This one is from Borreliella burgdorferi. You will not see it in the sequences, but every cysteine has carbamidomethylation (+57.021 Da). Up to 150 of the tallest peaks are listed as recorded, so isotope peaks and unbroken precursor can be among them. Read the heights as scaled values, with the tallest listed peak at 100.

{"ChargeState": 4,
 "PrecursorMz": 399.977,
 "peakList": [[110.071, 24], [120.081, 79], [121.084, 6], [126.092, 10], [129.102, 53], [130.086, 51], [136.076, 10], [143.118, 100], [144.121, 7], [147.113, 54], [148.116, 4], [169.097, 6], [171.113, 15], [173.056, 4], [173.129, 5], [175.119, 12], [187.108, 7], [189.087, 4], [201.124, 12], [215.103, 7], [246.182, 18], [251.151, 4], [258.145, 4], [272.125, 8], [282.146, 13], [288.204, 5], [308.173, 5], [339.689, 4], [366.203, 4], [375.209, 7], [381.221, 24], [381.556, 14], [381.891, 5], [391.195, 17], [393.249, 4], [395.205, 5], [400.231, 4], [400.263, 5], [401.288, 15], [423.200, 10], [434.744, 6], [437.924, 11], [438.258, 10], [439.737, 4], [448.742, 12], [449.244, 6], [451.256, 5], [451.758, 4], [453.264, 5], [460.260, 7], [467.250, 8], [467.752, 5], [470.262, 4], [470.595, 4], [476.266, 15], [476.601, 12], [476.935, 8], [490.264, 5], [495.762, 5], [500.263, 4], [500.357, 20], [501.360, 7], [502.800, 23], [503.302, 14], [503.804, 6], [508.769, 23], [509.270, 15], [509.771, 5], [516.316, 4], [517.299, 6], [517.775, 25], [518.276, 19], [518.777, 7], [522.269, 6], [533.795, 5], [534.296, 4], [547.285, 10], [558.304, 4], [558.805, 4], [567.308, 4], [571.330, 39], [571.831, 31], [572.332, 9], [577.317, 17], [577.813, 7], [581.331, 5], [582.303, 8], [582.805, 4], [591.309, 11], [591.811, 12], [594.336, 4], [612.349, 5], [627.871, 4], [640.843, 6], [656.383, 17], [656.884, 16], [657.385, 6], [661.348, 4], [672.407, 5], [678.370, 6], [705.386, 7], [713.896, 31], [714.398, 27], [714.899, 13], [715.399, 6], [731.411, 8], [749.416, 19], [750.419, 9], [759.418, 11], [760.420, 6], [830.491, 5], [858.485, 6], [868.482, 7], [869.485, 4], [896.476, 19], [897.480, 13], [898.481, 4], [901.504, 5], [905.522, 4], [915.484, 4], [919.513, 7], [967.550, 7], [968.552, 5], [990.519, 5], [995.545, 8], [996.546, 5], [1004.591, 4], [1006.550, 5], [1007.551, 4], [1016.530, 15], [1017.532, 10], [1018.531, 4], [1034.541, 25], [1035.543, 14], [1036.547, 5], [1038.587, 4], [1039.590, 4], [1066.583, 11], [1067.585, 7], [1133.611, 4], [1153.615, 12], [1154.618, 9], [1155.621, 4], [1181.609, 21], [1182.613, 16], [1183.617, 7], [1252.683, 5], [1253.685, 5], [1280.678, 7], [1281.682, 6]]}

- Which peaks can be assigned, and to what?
  H immonium 110.071
F immonium 120.081
F immonium 13C 121.084
y1-H2O 129.102
y1-NH3 130.086
a2 143.118
a2 13C 144.121
y1 147.113
y1 13C 148.116
int. PA 169.097
b2 171.113
int. N[+0.9840]G 173.056
int. VN[+0.9840]-CO 187.108
int. ST 189.087
int. VN[+0.9840] 215.103
y2 246.182
int. LH 251.151
a3 258.145
int. VN[+0.9840]G 272.125
int. GLH 308.173
y10^3 381.221
y10^3 13C 381.556
y10^3 13C2 381.891
y3 393.249
int. N[+0.9840]GLH 423.200
y12^3 437.924
y12^3 13C 438.258
y8^2 453.264
y13^3 476.266
y13^3 13C 476.601
y13^3 13C2 476.935
y9^2 502.800
y9^2 13C 503.302
y9^2 13C2 503.804
y10^2 571.330
y10^2 13C 571.831
y10^2 13C2 572.332
y5 581.331
y11^2 627.871
y12^2 656.383
y12^2 13C 656.884
y12^2 13C2 657.385
y13-NH3^2 705.386
y13^2 713.896
y13^2 13C 714.398
y13^2 13C2 714.899
y13^2 13C3 715.399
y7-H2O 731.411
y7 749.416
y7 13C 750.419
y8 905.522
y9 1004.591

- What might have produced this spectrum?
  - AVN[+0.9840]GLHVRPASTFVK (confidence 99%)

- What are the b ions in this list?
  b2.

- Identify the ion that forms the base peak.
  m/z 143.118: a2, the first 2 residues (AV), charge 1+, minus CO.

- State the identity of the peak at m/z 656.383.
  The ion at m/z 656.383 is y12^2, corresponding to the last 12 residues (GLHVRPASTFVK), charge 2+.